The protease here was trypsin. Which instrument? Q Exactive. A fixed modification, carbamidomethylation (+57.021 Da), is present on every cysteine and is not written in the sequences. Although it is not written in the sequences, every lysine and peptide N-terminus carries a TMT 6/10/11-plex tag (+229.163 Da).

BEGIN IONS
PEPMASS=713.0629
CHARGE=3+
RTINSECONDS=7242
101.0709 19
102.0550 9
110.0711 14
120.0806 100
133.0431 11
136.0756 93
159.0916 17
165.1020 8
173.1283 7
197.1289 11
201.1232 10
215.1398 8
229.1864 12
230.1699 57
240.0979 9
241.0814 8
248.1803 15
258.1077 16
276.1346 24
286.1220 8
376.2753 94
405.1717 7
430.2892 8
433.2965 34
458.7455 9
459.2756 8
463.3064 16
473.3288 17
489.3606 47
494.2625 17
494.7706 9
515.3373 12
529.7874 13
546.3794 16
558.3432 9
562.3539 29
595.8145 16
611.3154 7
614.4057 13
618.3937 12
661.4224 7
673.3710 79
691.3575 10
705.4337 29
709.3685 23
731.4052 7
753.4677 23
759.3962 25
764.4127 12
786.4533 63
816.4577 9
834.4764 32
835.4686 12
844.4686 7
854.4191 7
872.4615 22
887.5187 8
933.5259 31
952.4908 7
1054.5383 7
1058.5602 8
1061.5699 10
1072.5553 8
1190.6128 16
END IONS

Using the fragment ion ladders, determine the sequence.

The precursor at m/z 713.0629 with charge 3+ has a neutral mass of 2136.167 Da.

In the y series, reading runs from the C-terminus and begins at water plus a proton (19.018):
y1 376.2753: +357.2575 = K(+229.16)
y2 489.3606: +113.0853 = L/I
y3 618.3937: +129.0331 = E
y4 705.4337: +87.0400 = S
y5 834.4764: +129.0427 = E
Gap from the last y ion to MH+: 1302.70 = residues left unassigned

In the b series, reading runs from the N-terminus and begins at a proton (1.007):
b2 430.2892: +429.2819 = a gap that fits L/I + S, or T + V, after taking off the terminal +229.16 (order open)
b3 558.3432: +128.0540 = Q
b4 673.3710: +115.0278 = D
b5 786.4533: +113.0823 = L/I
b6 933.5259: +147.0726 = F
b7 1061.5699: +128.0440 = Q
b8 1190.6128: +129.0429 = E

Across the two ladders, b 1190.6128 to the complement of y 834.4764: 113.09 = L/I

The steps fix [gap 429.2819]QDLFQELESELK, where a mass stands for residues that they leave open. Each L may be isoleucine.

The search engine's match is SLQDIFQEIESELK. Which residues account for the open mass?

429.2819 Da is (tmt)-SL, whose residues add up to 429.279.
Its calculated mass is 2136.172 Da, and the precursor gives 2136.167.

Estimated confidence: 0.99
Peak annotations: y1 (376.28); y2 (489.36); y3 (618.39); y4 (705.43); y5 (834.48); b2 (430.29); b3 (558.34); b4 (673.37); b5 (786.45); b6 (933.53); b7 (1061.57); b8 (1190.61); y5-H2O (816.46); internal QE-H2O (240.10); internal QE (258.11); internal FQ (276.13); imm(Q) (101.07); imm(E) (102.06); imm(F) (120.08); tag ion (230.17)